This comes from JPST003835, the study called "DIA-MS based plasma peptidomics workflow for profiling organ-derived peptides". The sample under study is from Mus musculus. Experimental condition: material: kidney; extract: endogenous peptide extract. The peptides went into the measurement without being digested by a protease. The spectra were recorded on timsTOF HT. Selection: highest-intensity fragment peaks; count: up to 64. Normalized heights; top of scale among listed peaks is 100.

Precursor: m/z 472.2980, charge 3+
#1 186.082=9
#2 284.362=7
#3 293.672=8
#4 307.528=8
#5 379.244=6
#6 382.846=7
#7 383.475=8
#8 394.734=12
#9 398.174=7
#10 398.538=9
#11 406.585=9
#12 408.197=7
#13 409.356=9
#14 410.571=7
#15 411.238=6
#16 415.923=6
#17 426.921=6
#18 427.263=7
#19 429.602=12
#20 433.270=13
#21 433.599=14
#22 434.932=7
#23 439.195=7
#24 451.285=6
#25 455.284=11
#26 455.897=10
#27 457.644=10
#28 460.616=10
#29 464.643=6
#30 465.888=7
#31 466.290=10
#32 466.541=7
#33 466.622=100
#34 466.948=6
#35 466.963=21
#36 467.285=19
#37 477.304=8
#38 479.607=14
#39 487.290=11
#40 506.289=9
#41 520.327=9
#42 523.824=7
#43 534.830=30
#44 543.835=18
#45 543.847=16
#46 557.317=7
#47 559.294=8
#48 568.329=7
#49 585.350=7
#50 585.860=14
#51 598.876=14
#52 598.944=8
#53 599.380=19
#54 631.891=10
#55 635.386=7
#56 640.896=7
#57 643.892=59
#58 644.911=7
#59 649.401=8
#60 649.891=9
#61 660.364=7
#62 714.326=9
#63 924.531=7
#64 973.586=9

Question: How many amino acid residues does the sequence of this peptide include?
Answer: Residue count: 13.

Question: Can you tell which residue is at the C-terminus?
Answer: V = valine.

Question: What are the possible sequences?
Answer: KSLIGKKGQQKTV (near certain)

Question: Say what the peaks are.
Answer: y6+ at 660.364, y7++ at 394.734, y9+ at 973.586, y9++ at 487.290, y10++ at 543.835, y12++ at 643.892, b10++ at 534.830, b11++ at 598.876, b12++ at 649.401, y12-NH3++ at 635.386, precursor-H2O+++ at 466.290, precursor-NH3+++ at 466.622, b11++ isotope at 599.380

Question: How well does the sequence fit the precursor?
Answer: Theoretical m/z 472.2962; mass error +3.8 ppm.

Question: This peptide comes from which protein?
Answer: Histone H2A.Z (H2az1, P0C0S6), residues 116 to 128.